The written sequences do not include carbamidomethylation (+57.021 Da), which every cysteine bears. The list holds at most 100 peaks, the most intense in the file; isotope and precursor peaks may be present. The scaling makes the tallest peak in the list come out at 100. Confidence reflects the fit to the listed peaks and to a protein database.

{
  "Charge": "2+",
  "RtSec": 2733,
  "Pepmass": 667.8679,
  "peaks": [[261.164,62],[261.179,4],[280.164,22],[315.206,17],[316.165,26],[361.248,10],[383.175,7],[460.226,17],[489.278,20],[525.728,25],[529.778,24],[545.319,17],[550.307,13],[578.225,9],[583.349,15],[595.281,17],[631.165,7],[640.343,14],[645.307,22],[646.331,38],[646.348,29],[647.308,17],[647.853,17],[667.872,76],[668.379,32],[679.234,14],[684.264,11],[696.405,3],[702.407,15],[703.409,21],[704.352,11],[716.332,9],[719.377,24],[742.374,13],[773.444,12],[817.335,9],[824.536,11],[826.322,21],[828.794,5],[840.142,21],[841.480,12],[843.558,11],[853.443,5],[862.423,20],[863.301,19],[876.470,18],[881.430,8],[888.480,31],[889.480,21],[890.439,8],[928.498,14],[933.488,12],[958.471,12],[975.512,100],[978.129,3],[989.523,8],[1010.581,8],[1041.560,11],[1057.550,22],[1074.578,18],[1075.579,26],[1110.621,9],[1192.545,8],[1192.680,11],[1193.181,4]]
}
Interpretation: FLVSN(+0.98)AAAGSVIGK
Estimated confidence: highly likely
PTMs: deamidation on N5; Molecular formula: C60H99N15O19; Calculated mass: 1333.7242 Da; Matched intensity: 35%; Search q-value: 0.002; Neutral mass: 1333.721 Da; Order not shown by the fragments: F1-L2, A8-K14
Peak assignments: y8 at 702.407, y9 at 773.444, y10 at 888.480, y11 at 975.512, y12 at 1074.578, b2 at 261.164, b7 at 704.352, y11-NH3 at 958.471, y12-NH3 at 1057.550, precursor^2 at 667.872, precursor^2 M+1 at 668.379, y10 M+1 at 889.480

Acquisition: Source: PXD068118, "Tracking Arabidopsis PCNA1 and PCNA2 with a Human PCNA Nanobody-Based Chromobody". The sample material stems from Arabidopsis thaliana. Experimental condition: material: flower buds; genotype: pPCNA1-PCNA1-TagRFP expressing; treatment: pull-down with RFP-Trap; extract: formaldehyde cross-linked RFP-Trap immunoprecipitate. The protein sample was treated with trypsin for digestion. Which instrument? timsTOF Pro 2.